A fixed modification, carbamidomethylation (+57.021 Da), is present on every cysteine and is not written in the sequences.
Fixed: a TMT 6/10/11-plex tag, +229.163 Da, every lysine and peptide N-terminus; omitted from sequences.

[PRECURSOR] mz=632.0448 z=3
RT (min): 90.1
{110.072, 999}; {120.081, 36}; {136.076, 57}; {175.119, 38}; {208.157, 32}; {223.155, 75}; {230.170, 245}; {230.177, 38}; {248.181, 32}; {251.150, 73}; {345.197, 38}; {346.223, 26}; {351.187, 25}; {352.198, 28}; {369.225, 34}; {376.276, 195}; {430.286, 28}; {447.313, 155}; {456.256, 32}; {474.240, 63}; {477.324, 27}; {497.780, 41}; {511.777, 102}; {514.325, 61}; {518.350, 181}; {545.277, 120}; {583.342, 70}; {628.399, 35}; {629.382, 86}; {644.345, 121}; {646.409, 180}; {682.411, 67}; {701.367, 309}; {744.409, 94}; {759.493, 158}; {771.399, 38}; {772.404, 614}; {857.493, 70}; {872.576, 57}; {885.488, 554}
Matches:
* DEAVGALHLIQAAK, 99%
Modifications: only the fixed ones | Chemical formula: C79[13C]8H146N20[15N]2O24 | Precursor error: +1.9 ppm | Explained intensity: 87% | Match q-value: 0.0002 | Protein match: Bifunctional UDP-N-acetylglucosamine 2-epimerase/N-acetylmannosamine kinase (GNE, Q9Y223) | Observed mass: 1893.113 Da
Annotated peaks: immonium H 110.072, LH-CO internal 223.155, intact tag 230.170, LH internal 251.150, b1 345.197, y1 376.276, y2-NH3 430.286, y2 447.313, b2 474.240, b8++ 511.777, y3 518.350, b3 545.277, y4-H2O 628.399, y4-NH3 629.382, b4 644.345, y4 646.409, b5 701.367, a6 744.409, y5 759.493, b6 772.404, a7 857.493, y6 872.576, b7 885.488

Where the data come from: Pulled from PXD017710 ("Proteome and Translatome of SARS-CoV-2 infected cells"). Species sampled: Homo sapiens. Experimental condition: run type: fraction series; material: cells; fraction: 5. The proteins had been digested by trypsin. These are HCD spectra acquired on Q Exactive HF.